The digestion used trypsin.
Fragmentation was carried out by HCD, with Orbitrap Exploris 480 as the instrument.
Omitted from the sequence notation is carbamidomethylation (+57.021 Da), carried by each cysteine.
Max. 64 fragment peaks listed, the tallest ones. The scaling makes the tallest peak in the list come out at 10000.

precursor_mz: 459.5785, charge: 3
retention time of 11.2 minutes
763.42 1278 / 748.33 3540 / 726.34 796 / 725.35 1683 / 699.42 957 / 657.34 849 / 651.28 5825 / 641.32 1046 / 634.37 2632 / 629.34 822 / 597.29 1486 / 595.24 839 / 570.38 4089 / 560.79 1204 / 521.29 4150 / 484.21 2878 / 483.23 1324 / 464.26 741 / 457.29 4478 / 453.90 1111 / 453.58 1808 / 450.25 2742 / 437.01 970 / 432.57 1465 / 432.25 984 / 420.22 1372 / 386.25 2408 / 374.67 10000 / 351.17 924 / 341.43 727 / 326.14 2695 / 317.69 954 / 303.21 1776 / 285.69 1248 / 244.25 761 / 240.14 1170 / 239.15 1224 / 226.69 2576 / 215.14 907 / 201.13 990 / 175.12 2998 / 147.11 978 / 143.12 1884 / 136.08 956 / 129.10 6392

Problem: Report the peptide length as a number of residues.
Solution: A total of 11 residues.

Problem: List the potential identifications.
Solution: QKEDLELAM[+15.9949]KR (prob. 0.99)

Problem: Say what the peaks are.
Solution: y1 175.12; b2-H2O 239.15; b2-NH3 240.14; y5-CH4SO++ 285.69; y2 303.21; y5++ 317.69; y3-CH4SO 386.25; y3 450.25; precursor-H2O+++ 453.58; precursor-NH3+++ 453.90; y4-CH4SO 457.29; b4-H2O 483.23; b4-NH3 484.21; y4 521.29; y9++ 560.79; y5-CH4SO 570.38; b5-NH3 597.29; y5 634.37; y6-CH4SO 699.42; b6-H2O 725.35; b6-NH3 726.34; y6 763.42